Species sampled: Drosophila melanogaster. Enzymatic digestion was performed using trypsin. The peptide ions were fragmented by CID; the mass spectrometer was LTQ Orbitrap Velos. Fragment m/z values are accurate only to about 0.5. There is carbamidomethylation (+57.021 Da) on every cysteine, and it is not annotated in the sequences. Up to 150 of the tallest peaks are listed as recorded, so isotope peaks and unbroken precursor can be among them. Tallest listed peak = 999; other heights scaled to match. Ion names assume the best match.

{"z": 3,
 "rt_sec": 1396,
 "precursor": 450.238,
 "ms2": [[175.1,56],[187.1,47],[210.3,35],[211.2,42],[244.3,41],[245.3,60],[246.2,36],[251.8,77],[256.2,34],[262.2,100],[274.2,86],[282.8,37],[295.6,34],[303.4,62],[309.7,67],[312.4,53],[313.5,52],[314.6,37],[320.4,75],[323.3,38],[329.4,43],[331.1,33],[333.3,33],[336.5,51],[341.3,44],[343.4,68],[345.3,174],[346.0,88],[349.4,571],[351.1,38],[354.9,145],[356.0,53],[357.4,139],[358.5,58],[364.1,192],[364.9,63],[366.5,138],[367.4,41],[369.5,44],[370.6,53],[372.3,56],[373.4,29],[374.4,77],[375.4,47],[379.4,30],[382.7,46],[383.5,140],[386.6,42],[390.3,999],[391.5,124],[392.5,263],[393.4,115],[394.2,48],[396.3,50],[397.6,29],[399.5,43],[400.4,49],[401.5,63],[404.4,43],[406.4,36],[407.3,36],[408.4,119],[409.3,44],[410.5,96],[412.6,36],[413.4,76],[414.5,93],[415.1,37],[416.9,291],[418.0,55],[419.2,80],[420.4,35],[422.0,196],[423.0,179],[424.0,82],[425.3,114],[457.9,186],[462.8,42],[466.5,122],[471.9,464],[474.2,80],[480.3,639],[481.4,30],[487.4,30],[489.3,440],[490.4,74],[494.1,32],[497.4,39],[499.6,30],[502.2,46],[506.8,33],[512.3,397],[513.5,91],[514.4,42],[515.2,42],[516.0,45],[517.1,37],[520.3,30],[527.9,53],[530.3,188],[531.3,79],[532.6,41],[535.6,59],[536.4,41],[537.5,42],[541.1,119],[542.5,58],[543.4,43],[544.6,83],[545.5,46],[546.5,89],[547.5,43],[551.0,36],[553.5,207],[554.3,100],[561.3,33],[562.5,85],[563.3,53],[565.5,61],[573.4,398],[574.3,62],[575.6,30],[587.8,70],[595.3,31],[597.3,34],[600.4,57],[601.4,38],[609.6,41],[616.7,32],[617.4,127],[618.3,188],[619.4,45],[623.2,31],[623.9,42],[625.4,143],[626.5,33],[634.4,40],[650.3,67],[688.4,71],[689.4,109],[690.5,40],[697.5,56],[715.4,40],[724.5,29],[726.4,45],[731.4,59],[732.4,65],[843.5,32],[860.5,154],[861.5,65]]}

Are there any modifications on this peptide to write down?
No modifications to list.

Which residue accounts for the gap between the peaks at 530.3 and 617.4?
The spacing of 87.1 matches serine (S), whose residue mass is 87.0.

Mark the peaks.
175.1 y1 +R
262.2 y2 +S
390.3 y3 +Q
489.3 y4 +V
618.3 y5 +E
732.4 y6 +N
410.5 y7++ +S
530.3 b4
617.4 b5 +S
731.4 b6 +N
860.5 b7 +E
480.3 b8++ +V
544.6 b9++ +Q
512.3 b4-H2O
357.4 b6-H2O++
366.5 b6++ or y6++
391.5 y3 isotope
490.4 y4 isotope
513.5 b4-H2O isotope
531.3 b4 isotope
619.4 y5 isotope
861.5 b7 isotope

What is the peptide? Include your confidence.
YRPISNEVQSR
Confidence in the match: secure